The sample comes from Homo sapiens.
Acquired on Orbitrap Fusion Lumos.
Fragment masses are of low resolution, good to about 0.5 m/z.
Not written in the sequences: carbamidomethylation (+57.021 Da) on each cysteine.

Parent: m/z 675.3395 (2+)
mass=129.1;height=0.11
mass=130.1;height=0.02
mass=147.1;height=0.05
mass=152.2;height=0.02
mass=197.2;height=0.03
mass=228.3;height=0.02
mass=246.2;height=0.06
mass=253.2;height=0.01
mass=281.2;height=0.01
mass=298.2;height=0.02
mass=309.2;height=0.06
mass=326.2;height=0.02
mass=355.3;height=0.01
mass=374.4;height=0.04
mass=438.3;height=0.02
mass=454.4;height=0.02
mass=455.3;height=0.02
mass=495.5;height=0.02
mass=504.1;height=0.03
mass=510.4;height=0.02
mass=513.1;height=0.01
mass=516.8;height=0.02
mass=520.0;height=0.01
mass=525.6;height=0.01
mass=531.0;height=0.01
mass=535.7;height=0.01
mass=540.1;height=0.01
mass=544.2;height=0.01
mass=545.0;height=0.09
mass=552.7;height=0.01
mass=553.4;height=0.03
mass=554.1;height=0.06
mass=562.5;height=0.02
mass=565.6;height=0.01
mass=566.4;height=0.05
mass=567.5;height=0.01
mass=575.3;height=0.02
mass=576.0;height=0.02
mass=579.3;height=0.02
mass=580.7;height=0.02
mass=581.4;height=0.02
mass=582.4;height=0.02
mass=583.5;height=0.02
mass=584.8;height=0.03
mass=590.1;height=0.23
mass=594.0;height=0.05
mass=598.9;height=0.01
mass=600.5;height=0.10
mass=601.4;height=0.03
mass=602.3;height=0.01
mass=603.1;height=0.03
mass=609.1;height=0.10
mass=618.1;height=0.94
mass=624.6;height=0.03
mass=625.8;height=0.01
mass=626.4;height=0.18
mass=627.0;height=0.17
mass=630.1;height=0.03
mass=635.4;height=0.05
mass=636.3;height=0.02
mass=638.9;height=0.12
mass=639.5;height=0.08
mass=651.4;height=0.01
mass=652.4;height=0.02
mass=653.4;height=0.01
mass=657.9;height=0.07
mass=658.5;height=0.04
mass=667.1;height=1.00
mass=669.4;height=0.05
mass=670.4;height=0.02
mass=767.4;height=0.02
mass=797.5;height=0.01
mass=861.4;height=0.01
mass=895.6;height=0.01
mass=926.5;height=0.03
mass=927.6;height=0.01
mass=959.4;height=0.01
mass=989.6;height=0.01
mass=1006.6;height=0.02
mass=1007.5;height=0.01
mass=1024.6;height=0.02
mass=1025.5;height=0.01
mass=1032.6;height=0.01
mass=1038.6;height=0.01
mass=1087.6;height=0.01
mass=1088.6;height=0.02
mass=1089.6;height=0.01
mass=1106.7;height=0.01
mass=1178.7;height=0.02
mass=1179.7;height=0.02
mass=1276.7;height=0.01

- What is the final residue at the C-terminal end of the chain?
  Lysine (K)

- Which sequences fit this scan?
  1. GGGPFHNKT(+79.97)KVK (98%)

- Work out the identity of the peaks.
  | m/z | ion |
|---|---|
| 129.1 | y1-18 |
| 147.1 | y1 |
| 246.2 | y2 |
| 374.4 | y3 |
| 590.1 | y9^2 |
| 618.1 | y10^2 |
| 626.4 | prec-98^2 |
| 767.4 | a8 |
| 1006.6 | b10-98 |
| 1007.5 | b10-98 13C |
| 1178.7 | y9 |
| 1179.7 | y9 13C |

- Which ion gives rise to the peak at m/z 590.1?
  The peak at m/z 590.1 comes from y9^2, that is, the last 9 residues (PFHNKTKVK), charge 2+.

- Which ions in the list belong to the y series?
  y1, y2, y3, y9 and y10.